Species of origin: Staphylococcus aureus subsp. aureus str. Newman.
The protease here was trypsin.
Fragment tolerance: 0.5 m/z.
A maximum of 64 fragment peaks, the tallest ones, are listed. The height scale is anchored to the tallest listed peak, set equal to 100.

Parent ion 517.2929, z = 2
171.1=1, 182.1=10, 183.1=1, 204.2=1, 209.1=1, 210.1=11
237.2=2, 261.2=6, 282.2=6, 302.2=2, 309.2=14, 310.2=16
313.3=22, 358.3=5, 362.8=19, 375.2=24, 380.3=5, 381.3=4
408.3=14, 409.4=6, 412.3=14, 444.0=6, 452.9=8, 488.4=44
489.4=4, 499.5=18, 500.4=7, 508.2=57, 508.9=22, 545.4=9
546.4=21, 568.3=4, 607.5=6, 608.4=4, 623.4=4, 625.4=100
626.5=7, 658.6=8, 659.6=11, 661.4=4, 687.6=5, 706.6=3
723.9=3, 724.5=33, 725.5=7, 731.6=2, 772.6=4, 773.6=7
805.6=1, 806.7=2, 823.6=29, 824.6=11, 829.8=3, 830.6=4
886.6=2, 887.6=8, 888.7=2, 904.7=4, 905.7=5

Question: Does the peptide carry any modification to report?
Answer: Yes, as follows: cyclisation to pyroglutamate on the N-terminus.

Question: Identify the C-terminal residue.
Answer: That is lysine (K).

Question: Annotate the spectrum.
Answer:
204.2 y2 +GK
261.2 y3 +G
375.2 y4 +N
488.4 y5 +I
625.4 y6 +H
313.3 y6++
724.5 y7 +V
362.8 y7++
823.6 y8 +V
412.3 y8++
310.2 b3 +[Gln->pyro-Glu]-QVV
409.4 b4 +V
546.4 b5 +H
659.6 b6 +I
773.6 b7 +N
830.6 b8 +G
887.6 b9 +G
358.3 y4-NH3
905.7 y9-NH3
282.2 a3
508.2 p-H2O++
489.4 y5 iso1
626.5 y6 iso1
725.5 y7 iso1
824.6 y8 iso1
888.7 b9 iso1

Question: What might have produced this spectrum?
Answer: [Gln->pyro-Glu]-QVVVHINGGK - secure, 99%